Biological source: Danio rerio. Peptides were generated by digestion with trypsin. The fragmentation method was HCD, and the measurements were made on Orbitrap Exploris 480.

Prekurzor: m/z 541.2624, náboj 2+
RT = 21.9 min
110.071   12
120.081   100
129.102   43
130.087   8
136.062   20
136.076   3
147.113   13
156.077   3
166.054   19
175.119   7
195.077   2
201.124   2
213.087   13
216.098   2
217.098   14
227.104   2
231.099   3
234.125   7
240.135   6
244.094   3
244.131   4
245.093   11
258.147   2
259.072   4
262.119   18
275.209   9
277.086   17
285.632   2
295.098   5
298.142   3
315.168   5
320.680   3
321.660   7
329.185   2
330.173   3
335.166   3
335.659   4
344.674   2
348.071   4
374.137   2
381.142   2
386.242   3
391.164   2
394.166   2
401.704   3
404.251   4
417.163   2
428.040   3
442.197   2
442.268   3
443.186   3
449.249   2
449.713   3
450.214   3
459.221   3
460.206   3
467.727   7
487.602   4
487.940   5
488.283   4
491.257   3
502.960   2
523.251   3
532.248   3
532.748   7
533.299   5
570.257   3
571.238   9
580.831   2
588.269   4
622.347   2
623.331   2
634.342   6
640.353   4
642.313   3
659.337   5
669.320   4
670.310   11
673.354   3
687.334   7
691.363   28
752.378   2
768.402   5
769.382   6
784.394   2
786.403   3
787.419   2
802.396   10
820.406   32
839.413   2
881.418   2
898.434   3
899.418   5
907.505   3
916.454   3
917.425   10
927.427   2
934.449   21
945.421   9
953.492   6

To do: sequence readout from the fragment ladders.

The precursor is at m/z 541.2624, its charge is 2+, and its neutral mass is 1080.510 Da.

y fragments, read from the C-terminus, starting with one water and one proton (19.018):
y1 147.113: +128.095 = K
y2 275.209: +128.096 = K
y3 404.251: +129.042 = E
y4 533.299: +129.048 = E
y5 634.342: +101.043 = T
y6 691.363: +57.021 = G
y7 820.406: +129.043 = E
y8 934.449: +114.043 = N
Remainder from the last y ion to MH+: 147.07 = F

b ladder, read from the N-terminal end, beginning with a proton (1.007):
b2 262.119: +261.112 = a mass that would fit F + N
b3 391.164: +129.045 = E

Sequence matched: FNEGTEEKK (theoretical mass 1080.509 Da).

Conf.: 99%
Peaks accounted for: 120.081 imm. F, 129.102 y1-H2O, 130.087 y1-NH3, 147.113 y1, 213.087 int. TE-H2O, 216.098 int. NE-CO, 231.099 int. TE, 234.125 a2, 244.094 int. NE, 245.093 b2-NH3, 258.147 y4-H2O²⁺, 262.119 b2, 275.209 y2, 374.137 b3-NH3, 386.242 y3-H2O, 391.164 b3, 401.704 y7-H2O²⁺, 404.251 y3, 417.163 int. EGTE, 467.727 y8²⁺, 532.748 precursor-NH3²⁺, 533.299 y4, 634.342 y5, 673.354 y6-H2O, 691.363 y6, 802.396 y7-H2O, 820.406 y7, 917.425 y8-NH3, 934.449 y8